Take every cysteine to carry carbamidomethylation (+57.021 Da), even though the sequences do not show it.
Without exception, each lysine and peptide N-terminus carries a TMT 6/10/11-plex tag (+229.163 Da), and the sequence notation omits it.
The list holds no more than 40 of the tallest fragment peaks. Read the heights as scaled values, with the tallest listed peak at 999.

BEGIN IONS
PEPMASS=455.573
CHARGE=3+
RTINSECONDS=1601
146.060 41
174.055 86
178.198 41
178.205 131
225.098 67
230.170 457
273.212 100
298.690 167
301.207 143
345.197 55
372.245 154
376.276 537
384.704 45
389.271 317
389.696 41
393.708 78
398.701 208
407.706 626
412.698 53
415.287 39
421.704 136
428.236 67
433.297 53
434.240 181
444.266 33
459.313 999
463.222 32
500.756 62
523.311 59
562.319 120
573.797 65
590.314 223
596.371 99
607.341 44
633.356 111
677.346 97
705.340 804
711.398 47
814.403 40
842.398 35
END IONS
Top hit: AAW(diox)DHM(ox)K (confidence 0.90)
Modifications: dioxidation on W3 and oxidation on M6
Elemental formula: C54[13C]8H95N13[15N]2O17S
Monoisotopic mass: 1363.6960 Da
Intensity explained: 64%
Protein: Peroxisomal multifunctional enzyme type 2 (Hsd17b4, P51660)
Protein positions: 133-139
Organism: Mus musculus
Identified fragments: {"cleaved tag": 230.170, "a1": 273.212, "b1": 301.207, "b2": 372.245, "y1": 376.276, "b5-H2O(2+)": 412.698, "b5(2+)": 421.704, "precursor-CH4SO(3+)": 434.240, "y2-CH4SO": 459.313, "y2": 523.311, "a3": 562.319, "b3": 590.314, "y3-CH4SO": 596.371, "a4": 677.346, "b4": 705.340, "y4-CH4SO": 711.398, "a5": 814.403, "b5": 842.398}

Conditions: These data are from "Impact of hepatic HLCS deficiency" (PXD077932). organism=Mus musculus. Sample details: run type: fraction series; material: liver; genotype: Hlcs floxed; time: 24 h fasted; tmt mix: eGFP-injected control and iCre-injected Hlcs liver knockout; fraction: 7. Proteins were proteolysed with trypsin. Which instrument and fragmentation? Orbitrap Fusion Lumos and HCD.